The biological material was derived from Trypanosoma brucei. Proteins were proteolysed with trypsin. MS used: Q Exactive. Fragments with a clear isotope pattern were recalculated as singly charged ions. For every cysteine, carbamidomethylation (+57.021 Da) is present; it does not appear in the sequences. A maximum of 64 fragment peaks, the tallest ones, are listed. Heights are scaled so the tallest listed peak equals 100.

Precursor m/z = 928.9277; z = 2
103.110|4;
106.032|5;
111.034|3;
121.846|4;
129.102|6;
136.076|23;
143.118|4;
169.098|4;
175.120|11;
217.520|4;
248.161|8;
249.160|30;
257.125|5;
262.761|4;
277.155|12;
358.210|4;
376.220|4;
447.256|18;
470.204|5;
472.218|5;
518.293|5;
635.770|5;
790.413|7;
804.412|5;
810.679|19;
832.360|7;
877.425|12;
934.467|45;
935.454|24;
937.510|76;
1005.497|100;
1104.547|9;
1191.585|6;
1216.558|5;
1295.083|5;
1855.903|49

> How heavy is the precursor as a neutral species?
By the relation M = (m/z − 1.00728) × 2, M is 1855.841 Da.

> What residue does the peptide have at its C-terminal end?
It is lysine (K).

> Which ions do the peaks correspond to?
248.161 [y2], 376.220 [y3], 447.256 [y4], 518.293 [y5], 790.413 [y9], 877.425 [y10], 934.467 [y11], 1005.497 [y12], 1104.547 [y13], 1191.585 [y14], 277.155 [b2], 129.102 [y1-H2O], 358.210 [y3-H2O], 249.160 [a2], 136.076 [immonium Y]

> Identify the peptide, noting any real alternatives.
YLGGDCSVAGSGGASAAQTK
Conf.: 99%

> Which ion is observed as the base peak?
mz=1005.497; ion=y12; description=the last 12 residues (AGSGGASAAQTK), charge 1+

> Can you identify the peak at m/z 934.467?
Ion y11 is the peak at m/z 934.467: the last 11 residues (GSGGASAAQTK), charge 1+.

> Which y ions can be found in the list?
y2, y3, y4, y5, y9, y10, y11, y12, y13 and y14.

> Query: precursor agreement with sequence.
Using the theoretical m/z of 928.9258, one obtains an error of +2.0 ppm.